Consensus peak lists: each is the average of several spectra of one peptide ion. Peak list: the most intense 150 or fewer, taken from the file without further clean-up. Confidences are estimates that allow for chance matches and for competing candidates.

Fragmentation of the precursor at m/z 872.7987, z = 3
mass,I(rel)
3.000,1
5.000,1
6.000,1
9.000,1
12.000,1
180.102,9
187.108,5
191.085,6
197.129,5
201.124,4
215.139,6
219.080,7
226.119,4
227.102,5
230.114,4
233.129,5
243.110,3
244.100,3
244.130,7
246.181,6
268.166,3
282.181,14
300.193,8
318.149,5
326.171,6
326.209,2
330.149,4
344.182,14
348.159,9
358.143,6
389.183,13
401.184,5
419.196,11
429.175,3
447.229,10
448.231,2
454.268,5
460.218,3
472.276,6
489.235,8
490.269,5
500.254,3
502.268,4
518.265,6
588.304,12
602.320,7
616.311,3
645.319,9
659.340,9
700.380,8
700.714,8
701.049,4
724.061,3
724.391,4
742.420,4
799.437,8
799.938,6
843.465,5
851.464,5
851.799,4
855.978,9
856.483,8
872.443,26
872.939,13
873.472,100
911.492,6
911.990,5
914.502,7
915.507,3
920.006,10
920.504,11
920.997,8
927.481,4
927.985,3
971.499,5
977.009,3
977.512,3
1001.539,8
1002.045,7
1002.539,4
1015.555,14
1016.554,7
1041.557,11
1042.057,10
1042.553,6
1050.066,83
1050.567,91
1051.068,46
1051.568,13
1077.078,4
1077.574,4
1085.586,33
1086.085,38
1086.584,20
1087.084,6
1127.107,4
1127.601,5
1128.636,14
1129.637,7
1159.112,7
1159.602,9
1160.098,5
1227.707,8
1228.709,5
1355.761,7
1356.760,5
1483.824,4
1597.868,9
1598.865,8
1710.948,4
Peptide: VSLM[Oxidation]APYQINQQVITATRNPEVK (0.99)
PTMs: oxidation on M4
Monoisotopic mass: 2615.3741 Da
Cleavages seen: 18 of 22
Stretches of unproven order: V1-S2, R18-N19, P20-E21, V22-K23
What each peak is: 1050.567: y18^2 M+1; 1050.066: y18^2; 1051.068: y18^2 M+2; 1086.085: y19^2 M+1; 1085.586: y19^2; 1086.584: y19^2 M+2; 282.181: b3-18; 1128.636: y10; 1015.555: y9; 389.183: internal-PYQ; 1051.568: y18^2 M+3; 920.504: y16^2 M+1; 1041.557: y18-17^2; 419.196: internal-SLM[Oxidation]A; 920.006: y16^2; 1042.057: y18-17^2 M+1; 447.229: b4; 855.978: y15^2; 1597.868: y14; 1159.602: y20^2 M+1; 348.159: internal-SLM[Oxidation]; 1227.707: y11; 300.193: b3; 1598.865: y14 M+1; 799.437: y14^2; 920.997: y16^2 M+2; 1001.539: y17^2; 856.483: y15^2 M+1; 1159.112: y20^2; 1129.637: y10 M+1; 914.502: y8; 219.080: internal-M[Oxidation]A; 1355.761: y12; 1016.554: y9 M+1; 1002.045: y17^2 M+1; 472.276: y4; 215.139: internal-IT; 1087.084: y19^2 M+3; 246.181: y2; 799.938: y14^2 M+1; 911.492: y16-17^2; 326.171: internal-PEV; 518.265: b5; 1042.553: y18-17^2 M+2; 191.085: internal-M[Oxidation]A-28; 187.108: b2; 843.465: y7; 1228.709: y11 M+1; 1160.098: y20^2 M+2; 851.464: parent-64^3; 490.269: a5; 1356.760: y12 M+1; 1127.601: y20-64^2 M+1; 454.268: y4-18; 227.102: internal-PE; 911.990: y16-17^2 M+1; 197.129: internal-IT-18; 851.799: parent-64^3 M+1; 1483.824: y13; 742.420: y6; 502.268: internal-PYQI; 1002.539: y17^2 M+2; 1710.948: y15; 1077.078: y19-17^2; 1077.574: y19-17^2 M+1; 1127.107: y20-64^2; 330.149: internal-SLM[Oxidation]-18; 201.124: internal-SL; 915.507: y8 M+1; 500.254: b5-18; 460.218: internal-APYQ; 616.311: internal-PYQIN; 243.110: internal-NQ; 448.231: b4 M+1

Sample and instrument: The analysed material came from Escherichia coli. Note that fragmentation was by HCD.